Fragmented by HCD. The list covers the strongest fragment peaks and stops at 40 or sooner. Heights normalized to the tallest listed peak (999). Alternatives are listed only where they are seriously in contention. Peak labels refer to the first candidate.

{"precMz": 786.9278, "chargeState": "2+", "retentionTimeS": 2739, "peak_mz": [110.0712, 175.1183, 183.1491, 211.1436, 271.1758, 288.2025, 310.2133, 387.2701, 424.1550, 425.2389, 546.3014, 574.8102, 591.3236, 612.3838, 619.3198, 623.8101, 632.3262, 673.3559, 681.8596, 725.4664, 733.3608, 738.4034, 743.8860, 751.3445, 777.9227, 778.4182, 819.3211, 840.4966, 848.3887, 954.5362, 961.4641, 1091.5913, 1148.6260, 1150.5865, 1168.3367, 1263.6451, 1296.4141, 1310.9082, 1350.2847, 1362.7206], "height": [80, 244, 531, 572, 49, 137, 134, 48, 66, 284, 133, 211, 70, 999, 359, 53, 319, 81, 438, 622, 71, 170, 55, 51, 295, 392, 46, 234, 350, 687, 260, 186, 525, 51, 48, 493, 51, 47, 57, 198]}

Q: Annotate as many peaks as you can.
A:
175.1183: y1
288.2025: y2
387.2701: y3
612.3838: y5
725.4664: y6
840.4966: y7
954.5362: y8
1091.5913: y9
546.3014: y9 2+
1148.6260: y10
574.8102: y10 2+
1263.6451: y11
632.3262: y11 2+
1362.7206: y12
681.8596: y12 2+
738.4034: y13 2+
211.1436: b2
310.2133: b3
425.2389: b4
619.3198: b6
733.3608: b7
848.3887: b8
961.4641: b9
271.1758: y2-NH3
623.8101: y11-NH3 2+
673.3559: y12-NH3 2+
183.1491: a2
591.3236: a6
777.9227: p-H2O 2+
778.4182: p-NH3 2+
424.1550: DGHN internal
110.0712: immonium H

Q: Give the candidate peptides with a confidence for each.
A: PLVDGHNDLPQVLR
Est. probability: 99%

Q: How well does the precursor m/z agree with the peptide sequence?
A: Calculated m/z: 786.9283; error: -0.6 ppm.

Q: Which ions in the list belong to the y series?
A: y1, y2, y3, y5, y6, y7, y8, y9, y10, y11, y12 and y13.

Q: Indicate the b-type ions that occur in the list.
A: b2, b3, b4, b6, b7, b8 and b9.

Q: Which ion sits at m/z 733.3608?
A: m/z 733.3608 is labelled b7, which refers to the first 7 residues (PLVDGHN), charge 1+.